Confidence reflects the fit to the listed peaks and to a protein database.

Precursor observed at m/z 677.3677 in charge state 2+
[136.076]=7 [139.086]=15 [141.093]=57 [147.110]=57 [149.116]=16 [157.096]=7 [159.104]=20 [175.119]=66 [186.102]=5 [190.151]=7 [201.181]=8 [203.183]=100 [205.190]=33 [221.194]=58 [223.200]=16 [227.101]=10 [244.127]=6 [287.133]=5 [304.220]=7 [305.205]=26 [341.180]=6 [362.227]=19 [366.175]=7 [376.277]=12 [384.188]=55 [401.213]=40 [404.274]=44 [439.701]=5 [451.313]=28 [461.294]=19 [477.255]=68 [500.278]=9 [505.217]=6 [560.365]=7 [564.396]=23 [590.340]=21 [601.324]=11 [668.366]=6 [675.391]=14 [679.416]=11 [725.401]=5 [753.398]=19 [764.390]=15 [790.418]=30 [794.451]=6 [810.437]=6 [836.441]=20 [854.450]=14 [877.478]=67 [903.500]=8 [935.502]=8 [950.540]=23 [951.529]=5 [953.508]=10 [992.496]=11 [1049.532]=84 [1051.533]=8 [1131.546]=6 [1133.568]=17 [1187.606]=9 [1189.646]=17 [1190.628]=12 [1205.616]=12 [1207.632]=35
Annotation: 175.12 -> y1; 401.21 -> y3; 500.28 -> y4; 601.32 -> y5; 764.39 -> y6; 877.48 -> y7; 992.50 -> y8; 362.23 -> b1; 477.26 -> b2; 590.34 -> b3; 753.40 -> b4; 854.45 -> b5; 953.51 -> b6; 287.13 -> y2-NH3; 384.19 -> y3-NH3; 836.44 -> b5-H2O; 935.50 -> b6-H2O; 668.37 -> precursor-H2O++; 136.08 -> immonium Y
Candidate: [iTRAQ8plex]-GDLYTVPER
Probability correct: 0.99
Precursor error: -2.5 ppm
Explained intensity: 34%
Organism: Penaeus vannamei
Stretches of unproven order: P7-E8

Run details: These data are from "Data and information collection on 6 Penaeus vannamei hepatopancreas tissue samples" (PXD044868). The origin of the sample is Penaeus vannamei. Experimental condition: material: hepatopancreas; treatment: white spot syndrome virus infection; time: 12 h post infection. Proteolysis: trypsin. Spectra were acquired on Q Exactive HF.